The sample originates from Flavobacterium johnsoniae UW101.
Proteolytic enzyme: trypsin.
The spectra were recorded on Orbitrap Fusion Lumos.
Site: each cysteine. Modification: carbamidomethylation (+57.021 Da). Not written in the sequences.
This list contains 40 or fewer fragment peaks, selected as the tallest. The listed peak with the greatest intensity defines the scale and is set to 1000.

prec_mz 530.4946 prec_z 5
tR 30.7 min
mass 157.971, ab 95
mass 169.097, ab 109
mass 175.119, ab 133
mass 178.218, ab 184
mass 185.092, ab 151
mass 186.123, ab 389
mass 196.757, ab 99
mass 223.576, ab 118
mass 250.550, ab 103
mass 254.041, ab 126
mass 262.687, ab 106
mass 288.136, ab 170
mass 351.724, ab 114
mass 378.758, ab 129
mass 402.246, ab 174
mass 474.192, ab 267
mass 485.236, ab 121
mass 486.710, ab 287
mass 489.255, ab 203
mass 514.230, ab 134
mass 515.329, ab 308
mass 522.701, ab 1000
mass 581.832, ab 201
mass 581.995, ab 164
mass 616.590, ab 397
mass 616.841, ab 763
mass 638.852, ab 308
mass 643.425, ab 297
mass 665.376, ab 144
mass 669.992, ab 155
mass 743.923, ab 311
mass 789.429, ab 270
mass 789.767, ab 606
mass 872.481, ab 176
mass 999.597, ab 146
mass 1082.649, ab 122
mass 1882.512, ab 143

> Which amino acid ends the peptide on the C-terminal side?
Arginine, R.

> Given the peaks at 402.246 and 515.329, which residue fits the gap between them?
The two peaks differ by 113.083; this matches leucine or isoleucine (L/I), residue mass 113.084.

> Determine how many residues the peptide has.
The peptide is 23 residues long.

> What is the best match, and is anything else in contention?
GKPSDAVLHKEPLNYENIKLVQR
Est. probability: 0.99

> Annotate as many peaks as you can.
{"y1": 175.119, "y3": 402.246, "y4": 515.329, "y5": 643.425, "y6++": 378.758, "y8": 999.597, "y9++": 581.832, "y10++": 638.852, "y12++": 743.923, "y14++": 872.481, "y14+++": 581.995, "y16+++": 665.376, "y20+++": 789.429, "b2": 186.123, "b5": 485.236, "b2-NH3": 169.097, "y20+++ isotope": 789.767}

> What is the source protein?
succinate dehydrogenase (Fjoh_0676, A5FM52), residues 641 to 663.